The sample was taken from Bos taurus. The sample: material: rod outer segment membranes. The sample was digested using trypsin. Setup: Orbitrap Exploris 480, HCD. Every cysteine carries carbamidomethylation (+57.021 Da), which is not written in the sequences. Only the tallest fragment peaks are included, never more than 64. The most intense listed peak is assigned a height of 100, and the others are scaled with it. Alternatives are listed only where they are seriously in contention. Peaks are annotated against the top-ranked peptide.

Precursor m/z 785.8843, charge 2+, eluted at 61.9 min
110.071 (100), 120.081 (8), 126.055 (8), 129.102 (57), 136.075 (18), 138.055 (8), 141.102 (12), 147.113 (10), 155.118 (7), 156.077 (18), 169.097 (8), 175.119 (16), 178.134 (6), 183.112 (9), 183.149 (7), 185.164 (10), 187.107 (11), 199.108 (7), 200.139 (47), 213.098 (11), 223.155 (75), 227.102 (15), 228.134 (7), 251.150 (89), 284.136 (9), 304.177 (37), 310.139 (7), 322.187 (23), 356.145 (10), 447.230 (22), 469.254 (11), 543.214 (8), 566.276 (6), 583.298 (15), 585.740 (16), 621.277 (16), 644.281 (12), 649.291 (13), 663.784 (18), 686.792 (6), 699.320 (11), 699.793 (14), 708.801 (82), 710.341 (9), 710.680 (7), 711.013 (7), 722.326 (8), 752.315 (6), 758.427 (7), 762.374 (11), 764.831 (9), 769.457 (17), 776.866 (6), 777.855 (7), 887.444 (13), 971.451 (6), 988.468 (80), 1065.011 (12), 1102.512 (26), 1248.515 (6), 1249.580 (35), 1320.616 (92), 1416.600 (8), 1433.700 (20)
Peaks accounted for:
110.071  imm H
1320.616  y12
251.150  b2
988.468  y9
223.155  a2
304.177  b3-H2O
1249.580  y11
1102.512  y10
322.187  b3
447.230  y4
1433.700  y13
175.119  y1
583.298  b5
227.102  internal PE
649.291  y6
762.374  y7
469.254  b4
120.081  imm F
199.108  internal PE-CO
971.451  y9-NH3
566.276  b5-NH3
Match: HLAFNPELSDQSGR, 99%
Formula: C67H103N21O23
Precursor mass error: +0.3 ppm
Backbone bonds with an ion: 9 of 13
From protein: Zinc transporter ZIP12 (SLC39A12, A0AAA9TMD2)
Protein positions: 489-502
Species: Bos taurus